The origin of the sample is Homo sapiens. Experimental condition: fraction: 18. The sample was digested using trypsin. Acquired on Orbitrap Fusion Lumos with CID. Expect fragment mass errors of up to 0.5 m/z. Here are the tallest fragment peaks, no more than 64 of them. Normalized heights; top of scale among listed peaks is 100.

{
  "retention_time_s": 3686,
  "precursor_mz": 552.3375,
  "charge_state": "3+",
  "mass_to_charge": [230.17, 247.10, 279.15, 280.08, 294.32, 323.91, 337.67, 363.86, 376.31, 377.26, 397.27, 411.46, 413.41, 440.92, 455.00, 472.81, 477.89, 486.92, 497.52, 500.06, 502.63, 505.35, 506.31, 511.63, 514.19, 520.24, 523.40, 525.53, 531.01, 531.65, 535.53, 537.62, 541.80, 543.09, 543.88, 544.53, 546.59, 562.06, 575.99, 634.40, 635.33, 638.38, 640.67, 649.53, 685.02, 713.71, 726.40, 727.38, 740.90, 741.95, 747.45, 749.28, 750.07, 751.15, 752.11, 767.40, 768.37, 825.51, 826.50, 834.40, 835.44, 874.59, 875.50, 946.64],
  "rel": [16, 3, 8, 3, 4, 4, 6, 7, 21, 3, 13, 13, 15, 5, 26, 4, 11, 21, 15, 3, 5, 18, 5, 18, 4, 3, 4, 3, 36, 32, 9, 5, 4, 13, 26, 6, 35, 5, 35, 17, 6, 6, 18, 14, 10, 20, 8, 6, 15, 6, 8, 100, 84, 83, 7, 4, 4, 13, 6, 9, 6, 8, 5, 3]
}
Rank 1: (+229.16)-K(+229.16)SFSLEEK(+229.16)
Match confidence: 0.99
Chemical formula: C67[13C]12H130N13[15N]3O21 | Precursor error: -0.2 ppm | Intensity explained: 26% | Bonds covered: 5 of 7 | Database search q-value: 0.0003 | Protein: PIN2/TERF1-interacting telomerase inhibitor 1 (PINX1, Q96BK5) | Location: 109-116 | Organism: Homo sapiens | Measured neutral mass: 1653.991 Da | Order not fixed by the main ion series: K1-F3
Matched peaks: 376.31 is y1, 505.35 is y2, 634.40 is y3, 747.45 is y4, 834.40 is y5, 411.46 is b3²⁺, 455.00 is b4²⁺, 511.63 is b5²⁺, 575.99 is b6²⁺, 640.67 is b7²⁺, 546.59 is parent-H2O³⁺, 377.26 is y1 iso1, 506.31 is y2 iso1, 635.33 is y3 iso1, 835.44 is y5 iso1